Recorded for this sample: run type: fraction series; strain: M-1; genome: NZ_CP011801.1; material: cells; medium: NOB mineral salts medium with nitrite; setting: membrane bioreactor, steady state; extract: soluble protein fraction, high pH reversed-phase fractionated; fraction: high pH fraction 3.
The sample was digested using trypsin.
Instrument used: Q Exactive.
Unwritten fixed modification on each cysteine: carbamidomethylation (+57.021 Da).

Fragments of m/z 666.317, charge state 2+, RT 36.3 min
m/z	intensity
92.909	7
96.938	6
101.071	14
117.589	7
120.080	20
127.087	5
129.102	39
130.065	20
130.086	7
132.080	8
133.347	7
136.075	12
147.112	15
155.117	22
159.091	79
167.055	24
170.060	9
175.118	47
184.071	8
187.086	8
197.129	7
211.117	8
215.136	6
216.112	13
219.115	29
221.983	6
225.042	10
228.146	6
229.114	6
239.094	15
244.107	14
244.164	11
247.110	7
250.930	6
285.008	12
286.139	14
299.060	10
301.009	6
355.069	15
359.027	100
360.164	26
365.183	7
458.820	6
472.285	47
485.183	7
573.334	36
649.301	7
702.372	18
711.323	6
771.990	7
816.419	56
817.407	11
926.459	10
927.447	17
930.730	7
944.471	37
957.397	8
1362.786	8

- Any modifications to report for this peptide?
  No, none.

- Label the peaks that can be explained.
  101.071 [imm Q], 159.091 [imm W], 175.118 [y1], 184.071 [b3-18], 472.285 [y4], 573.334 [y5], 702.372 [y6], 816.419 [y7], 926.459 [y8-18], 927.447 [y8-17], 944.471 [y8], 957.397 [b9]

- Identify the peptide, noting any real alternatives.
  GSGWQNETPTVR (99%)

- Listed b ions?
  b9.

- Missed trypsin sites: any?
  There are none.